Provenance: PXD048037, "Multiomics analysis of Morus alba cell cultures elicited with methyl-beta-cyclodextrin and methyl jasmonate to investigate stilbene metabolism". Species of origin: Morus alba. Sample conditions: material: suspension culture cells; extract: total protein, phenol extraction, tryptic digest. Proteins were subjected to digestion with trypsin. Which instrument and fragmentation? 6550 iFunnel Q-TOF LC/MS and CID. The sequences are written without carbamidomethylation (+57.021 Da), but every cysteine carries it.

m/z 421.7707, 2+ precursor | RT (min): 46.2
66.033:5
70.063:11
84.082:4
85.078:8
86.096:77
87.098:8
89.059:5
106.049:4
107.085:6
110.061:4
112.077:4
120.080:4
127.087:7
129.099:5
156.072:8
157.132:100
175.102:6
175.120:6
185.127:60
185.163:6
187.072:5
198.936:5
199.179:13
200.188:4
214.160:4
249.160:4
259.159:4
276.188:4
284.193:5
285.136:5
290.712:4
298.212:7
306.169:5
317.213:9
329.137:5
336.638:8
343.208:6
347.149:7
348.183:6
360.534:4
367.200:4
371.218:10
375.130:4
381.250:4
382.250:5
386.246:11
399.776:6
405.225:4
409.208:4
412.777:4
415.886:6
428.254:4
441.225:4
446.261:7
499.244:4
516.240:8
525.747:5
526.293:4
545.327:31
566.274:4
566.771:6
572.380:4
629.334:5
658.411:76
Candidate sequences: {"AILVEGLK": "80%", "AIIEVLGK": "15%"}
Ions assigned (best match): 317.213 [y3], 446.261 [y4], 545.327 [y5], 658.411 [y6], 386.246 [y7++], 185.127 [b2], 298.212 [b3], 428.254 [y4-H2O], 157.132 [a2], 187.072 [int(EG)], 86.096 [immonium L/I], 87.098 [immonium L/I isotope]